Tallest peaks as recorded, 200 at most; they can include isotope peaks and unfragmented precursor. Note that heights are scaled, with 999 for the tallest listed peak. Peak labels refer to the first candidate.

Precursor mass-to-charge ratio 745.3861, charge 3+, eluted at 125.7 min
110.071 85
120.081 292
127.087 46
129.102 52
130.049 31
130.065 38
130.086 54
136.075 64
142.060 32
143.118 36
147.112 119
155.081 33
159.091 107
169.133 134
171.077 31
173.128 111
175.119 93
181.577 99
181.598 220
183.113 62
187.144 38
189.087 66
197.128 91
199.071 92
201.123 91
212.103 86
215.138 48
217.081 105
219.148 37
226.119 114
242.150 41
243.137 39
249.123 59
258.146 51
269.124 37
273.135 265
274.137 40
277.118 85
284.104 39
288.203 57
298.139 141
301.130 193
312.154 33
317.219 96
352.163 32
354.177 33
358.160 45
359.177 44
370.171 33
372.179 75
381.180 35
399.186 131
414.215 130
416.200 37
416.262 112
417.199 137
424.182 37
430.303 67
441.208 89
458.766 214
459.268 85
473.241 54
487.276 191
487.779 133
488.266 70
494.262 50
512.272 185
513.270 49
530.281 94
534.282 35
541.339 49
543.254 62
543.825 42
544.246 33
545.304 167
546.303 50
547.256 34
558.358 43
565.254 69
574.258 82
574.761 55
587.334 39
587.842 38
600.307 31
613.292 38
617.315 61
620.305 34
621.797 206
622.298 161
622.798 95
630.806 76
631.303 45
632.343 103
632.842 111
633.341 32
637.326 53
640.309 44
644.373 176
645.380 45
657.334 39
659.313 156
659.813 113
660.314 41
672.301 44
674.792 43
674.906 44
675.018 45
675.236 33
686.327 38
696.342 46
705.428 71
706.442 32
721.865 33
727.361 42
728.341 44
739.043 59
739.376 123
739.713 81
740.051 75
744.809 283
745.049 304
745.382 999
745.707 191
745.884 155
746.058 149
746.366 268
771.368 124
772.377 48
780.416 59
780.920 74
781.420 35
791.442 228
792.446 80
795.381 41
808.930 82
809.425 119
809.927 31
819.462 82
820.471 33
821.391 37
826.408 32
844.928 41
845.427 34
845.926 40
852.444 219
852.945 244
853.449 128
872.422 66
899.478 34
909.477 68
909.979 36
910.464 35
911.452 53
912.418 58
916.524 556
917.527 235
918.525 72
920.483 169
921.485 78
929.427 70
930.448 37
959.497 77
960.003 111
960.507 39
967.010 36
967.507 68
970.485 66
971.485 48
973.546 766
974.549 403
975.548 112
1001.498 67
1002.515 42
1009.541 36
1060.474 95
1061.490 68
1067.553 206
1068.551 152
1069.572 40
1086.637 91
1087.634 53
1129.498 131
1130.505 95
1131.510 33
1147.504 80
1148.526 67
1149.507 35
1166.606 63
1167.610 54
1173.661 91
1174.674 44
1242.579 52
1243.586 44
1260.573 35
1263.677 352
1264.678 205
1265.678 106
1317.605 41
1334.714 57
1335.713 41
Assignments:
m/z 175.119: y1 +R
m/z 288.203: y2 +L
m/z 416.262: y3 +Q
m/z 545.304: y4 +E
m/z 644.373: y5 +V
m/z 791.442: y6 +F
m/z 920.483: y7 +E
m/z 534.282: y8++ +F
m/z 1263.677: y10 +PV
m/z 632.343: y10++
m/z 1334.714: y11 +A
m/z 780.416: y13++ +PQ
m/z 808.930: y14++ +G
m/z 852.444: y15++ +S
m/z 959.497: y17++ +TI
m/z 217.081: b2 +DT
m/z 417.199: b4 +VT
m/z 530.281: b5 +I
m/z 617.315: b6 +S
m/z 970.485: b10
m/z 1166.606: b12 +PV
m/z 199.071: b2-H2O
m/z 298.139: b3-H2O
m/z 399.186: b4-H2O
m/z 512.272: b5-H2O
m/z 189.087: a2
m/z 739.043: prec-H2O+++
m/z 739.376: prec-NH3+++
m/z 258.146: internal-ISG
m/z 354.177: internal-GPQA
m/z 370.171: internal-SGPQ
m/z 473.241: internal-PVFE
m/z 620.305: internal-PVFEF
m/z 120.081: imm(F)
m/z 513.270: b5-H2O iso1
m/z 546.303: y4 iso1
m/z 632.842: y10++ iso1
m/z 633.341: y10++ iso2
m/z 645.380: y5 iso1
m/z 739.713: prec-NH3+++ iso1
m/z 740.051: prec-NH3+++ iso2
m/z 780.920: y13++ iso1
m/z 781.420: y13++ iso2
m/z 792.446: y6 iso1
m/z 809.425: y14++ iso1
m/z 809.927: y14++ iso2
m/z 852.945: y15++ iso1
m/z 853.449: y15++ iso2
m/z 921.485: y7 iso1
m/z 960.003: y17++ iso1
m/z 960.507: y17++ iso2
m/z 971.485: b10 iso1
m/z 1167.610: b12 iso1
m/z 1264.678: y10 iso1
m/z 1265.678: y10 iso2
m/z 1335.713: y11 iso1
Assignment: DTVTISGPQAPVFEFVEQLR selected as M+1
P(correct): 90%
Modifications: none
Elemental formula: C101H157N25O32
Theoretical neutral mass: 2232.1426 Da
Share of listed intensity explained: 30%
Bond coverage: 16 of 19
Organism: Homo sapiens
Observed mass: 2233.136 Da (M+1 peak)
Residues the ladder does not order: D1-T2, P8-Q9, P11-V12

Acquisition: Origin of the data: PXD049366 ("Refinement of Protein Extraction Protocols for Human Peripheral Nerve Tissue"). organism=Homo sapiens. The sample: material: sural nerve tissue, fresh frozen; extract: RIPA buffer then 8 M urea, Bullet Blender; dose: 10000 µg tissue. The peptides come from proteins digested with trypsin. The instrument in this experiment was Orbitrap Eclipse; ions were fragmented by HCD.